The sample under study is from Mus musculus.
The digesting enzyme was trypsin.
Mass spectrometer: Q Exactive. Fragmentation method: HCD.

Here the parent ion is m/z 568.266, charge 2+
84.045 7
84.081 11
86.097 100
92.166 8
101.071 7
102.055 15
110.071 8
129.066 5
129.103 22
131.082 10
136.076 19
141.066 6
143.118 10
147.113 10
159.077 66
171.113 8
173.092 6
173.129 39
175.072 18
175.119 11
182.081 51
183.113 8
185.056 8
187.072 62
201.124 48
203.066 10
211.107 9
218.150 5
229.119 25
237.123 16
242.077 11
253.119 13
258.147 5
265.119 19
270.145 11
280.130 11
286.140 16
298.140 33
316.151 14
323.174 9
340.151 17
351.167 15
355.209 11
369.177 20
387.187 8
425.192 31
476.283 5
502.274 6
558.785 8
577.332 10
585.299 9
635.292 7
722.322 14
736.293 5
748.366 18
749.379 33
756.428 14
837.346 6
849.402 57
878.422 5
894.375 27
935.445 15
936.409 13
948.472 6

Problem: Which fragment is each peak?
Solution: 175.12 [y1 +R] | 635.29 [y6] | 722.32 [y7 +S] | 837.35 [y8 +D] | 894.38 [y9 +G] | 129.07 [b2 +AG] | 101.07 [a2] | 86.10 [imm(L/I)]

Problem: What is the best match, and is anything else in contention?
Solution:
- AGIGDSGC(cam)TAAR	99%
Likely interfering peptide: DAVTYTEHAK, 2+, precursor 567.78. Ions: 147.11 [y1] | 187.07 [b2] | 218.15 [y2] | 286.14 [b3] | 355.21 [y3] | 387.19 [b4] | 585.30 [y5] | 748.37 [y6] | 948.47 [y8]